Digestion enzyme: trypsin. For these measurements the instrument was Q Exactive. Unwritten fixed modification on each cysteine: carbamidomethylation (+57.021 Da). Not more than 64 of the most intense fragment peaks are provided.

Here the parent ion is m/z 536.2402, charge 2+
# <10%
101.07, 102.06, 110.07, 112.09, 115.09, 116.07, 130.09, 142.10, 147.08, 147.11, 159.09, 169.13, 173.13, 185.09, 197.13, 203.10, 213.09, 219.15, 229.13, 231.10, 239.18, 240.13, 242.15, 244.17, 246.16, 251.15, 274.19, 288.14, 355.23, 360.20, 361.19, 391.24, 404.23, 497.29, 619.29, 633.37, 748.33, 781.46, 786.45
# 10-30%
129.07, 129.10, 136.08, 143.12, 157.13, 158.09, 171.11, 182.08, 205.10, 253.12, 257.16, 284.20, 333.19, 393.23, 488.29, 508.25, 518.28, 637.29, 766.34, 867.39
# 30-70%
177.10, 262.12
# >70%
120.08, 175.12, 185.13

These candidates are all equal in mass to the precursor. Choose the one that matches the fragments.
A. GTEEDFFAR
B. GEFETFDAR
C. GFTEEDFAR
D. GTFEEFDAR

Answer: C

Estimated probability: 0.99
Identified fragments: 102.06 = imm. E | 112.09 = imm. R-NH3 | 120.08 = imm. F | 158.09 = y1-NH3 | 175.12 = y1 | 177.10 = a2 | 203.10 = int(TE-CO) | 205.10 = b2 | 213.09 = int(TE-H2O) | 229.13 = y2-NH3 | 231.10 = int(TE) | 246.16 = y2 | 288.14 = b3-H2O | 393.23 = y3 | 508.25 = y4 | 619.29 = y5-H2O | 637.29 = y5 | 748.33 = y6-H2O | 766.34 = y6 | 867.39 = y7